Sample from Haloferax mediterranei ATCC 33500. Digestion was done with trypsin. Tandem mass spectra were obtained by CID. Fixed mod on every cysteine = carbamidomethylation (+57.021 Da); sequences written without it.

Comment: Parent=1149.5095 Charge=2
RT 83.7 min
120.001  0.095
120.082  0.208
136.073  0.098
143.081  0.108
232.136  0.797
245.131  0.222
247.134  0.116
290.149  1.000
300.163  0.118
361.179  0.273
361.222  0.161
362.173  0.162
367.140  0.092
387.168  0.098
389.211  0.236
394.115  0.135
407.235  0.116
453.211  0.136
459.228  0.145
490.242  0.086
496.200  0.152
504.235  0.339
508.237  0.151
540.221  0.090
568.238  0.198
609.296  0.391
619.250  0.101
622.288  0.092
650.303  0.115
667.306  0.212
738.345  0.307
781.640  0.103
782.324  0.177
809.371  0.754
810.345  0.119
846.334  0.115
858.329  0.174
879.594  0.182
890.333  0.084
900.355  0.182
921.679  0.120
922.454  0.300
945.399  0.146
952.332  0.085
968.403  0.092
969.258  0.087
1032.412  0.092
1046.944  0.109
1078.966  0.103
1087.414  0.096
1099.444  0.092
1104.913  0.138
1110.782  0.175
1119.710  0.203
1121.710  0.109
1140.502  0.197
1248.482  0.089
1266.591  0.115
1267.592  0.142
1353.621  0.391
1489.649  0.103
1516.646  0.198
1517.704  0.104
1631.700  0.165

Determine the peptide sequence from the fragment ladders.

Charge 2+ and m/z 1149.5095 put the neutral mass of the precursor at 2297.004 Da.

In the y series, reading runs from the C-terminus and begins at water plus a proton (19.018):
y2 232.136: +213.118 = maybe G + R, or N + V; order not shown
y3 361.179: +129.043 = E
y4 508.237: +147.058 = F
y5 609.296: +101.059 = T
y6 738.345: +129.049 = E
y7 809.371: +71.026 = A
y8 922.454: +113.083 = L/I
y? 1266.591: +344.137 = a stretch that the mass alone does not identify
y? 1353.621: +87.030 = S
y? 1631.700: +278.079 = maybe D + Y, or M + M(+15.99); order not shown
MH+ exceeds the last y ion by 666.31, corresponding to a stretch that the mass alone does not identify

Stepping through the b ions from the N-terminus, beginning from a proton (1.007):
b2 143.081: +142.074 = a gap consistent with A + A
b3 290.149: +147.068 = F
b4 389.211: +99.062 = V
b5 504.235: +115.024 = D
b6 667.306: +163.071 = Y
b7 782.324: +115.018 = D
b8 945.399: +163.075 = Y
b9 1032.412: +87.013 = S
b11 1248.482: +216.070 = maybe D + T, or E + S; order not shown

b 1248.482 plus y 922.454 differs from the neutral mass plus two protons by 128.08 = Q

Putting the steps together: {142.074}FVDYDYS{216.070}QLAETFE{213.118}. This is not a full sequence. Leu and Ile weigh the same, so both are written L.

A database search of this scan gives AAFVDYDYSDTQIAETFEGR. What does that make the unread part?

AA weighs 142.074, for the gap of 142.074.
DT weighs 216.075, for the gap of 216.070.
GR weighs 213.123, for the gap of 213.118.
Whole peptide: calculated 2297.012 Da, measured 2297.004.

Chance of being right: 99%
Peak labels: [(232.14, "y2"), (361.18, "y3"), (508.24, "y4"), (609.30, "y5"), (738.35, "y6"), (809.37, "y7"), (922.45, "y8"), (1266.59, "y11"), (1353.62, "y12"), (1631.70, "y14"), (143.08, "b2"), (290.15, "b3"), (389.21, "b4"), (504.24, "b5"), (667.31, "b6"), (782.32, "b7"), (945.40, "b8"), (1032.41, "b9"), (1248.48, "b11"), (1489.65, "b13"), (490.24, "y4-H2O"), (361.22, "a4"), (1140.50, "prec-H2O 2+"), (120.08, "imm F"), (136.07, "imm Y"), (1267.59, "y11 M+1")]